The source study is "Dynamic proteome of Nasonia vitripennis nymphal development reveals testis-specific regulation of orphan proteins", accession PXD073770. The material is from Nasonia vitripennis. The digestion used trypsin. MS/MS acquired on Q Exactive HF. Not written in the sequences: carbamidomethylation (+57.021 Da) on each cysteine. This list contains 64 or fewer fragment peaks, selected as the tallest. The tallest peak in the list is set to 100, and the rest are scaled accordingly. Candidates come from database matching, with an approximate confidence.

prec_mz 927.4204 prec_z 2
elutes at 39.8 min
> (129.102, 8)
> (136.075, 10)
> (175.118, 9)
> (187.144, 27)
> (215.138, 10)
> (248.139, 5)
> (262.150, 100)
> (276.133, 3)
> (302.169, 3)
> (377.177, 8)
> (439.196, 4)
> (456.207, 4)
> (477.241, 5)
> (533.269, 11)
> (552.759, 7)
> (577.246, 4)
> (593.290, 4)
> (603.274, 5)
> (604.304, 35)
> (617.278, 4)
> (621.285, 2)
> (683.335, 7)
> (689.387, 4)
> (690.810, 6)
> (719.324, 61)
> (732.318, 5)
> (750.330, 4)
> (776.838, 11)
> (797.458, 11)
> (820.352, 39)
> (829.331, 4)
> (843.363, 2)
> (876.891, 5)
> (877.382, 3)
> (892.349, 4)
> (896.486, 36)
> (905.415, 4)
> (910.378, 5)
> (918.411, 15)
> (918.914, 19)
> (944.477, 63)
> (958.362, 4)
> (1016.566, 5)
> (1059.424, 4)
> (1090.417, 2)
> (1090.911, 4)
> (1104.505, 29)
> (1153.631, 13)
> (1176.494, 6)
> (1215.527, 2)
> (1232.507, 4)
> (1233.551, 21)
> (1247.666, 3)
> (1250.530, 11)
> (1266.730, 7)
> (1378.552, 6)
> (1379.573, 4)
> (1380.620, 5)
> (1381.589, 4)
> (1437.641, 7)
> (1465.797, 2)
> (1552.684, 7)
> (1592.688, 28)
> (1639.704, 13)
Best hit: TLSDGFECPKDAGVDSR
Match probability: 0.99
Next best: none close
PTMs: only the fixed ones | Elemental formula: C76H120N22O30S | Monoisotopic mass: 1852.8261 Da | Precursor error: +0.1 ppm | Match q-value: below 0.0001 | Source protein: Chitin-binding type-2 domain-containing protein (A0A7M6W8F9) | Taxon: Nasonia vitripennis | Order not shown by the fragments: P9-K10, G13-V14
Ion assignments:
262.150: y2
944.477: y9
719.324: y7
820.352: y15^2
604.304: y6
1104.505: y10
1592.688: b15
187.144: a2
1233.551: y11
918.914: p-17^2
918.411: p-18^2
1639.704: y15
1250.530: b11
776.838: y14^2
533.269: y5
215.138: b2
175.118: y1
377.177: y3
1437.641: y13
552.759: y10^2
1552.684: y14
690.810: y12^2
1380.620: y12
876.891: y16^2
732.318: b7-18
603.274: b6-18
750.330: b7
892.349: b8-18
593.290: a6
1232.507: b11-18
456.207: b5-18
617.278: y11^2
302.169: b3
621.285: b6
1215.527: y11-18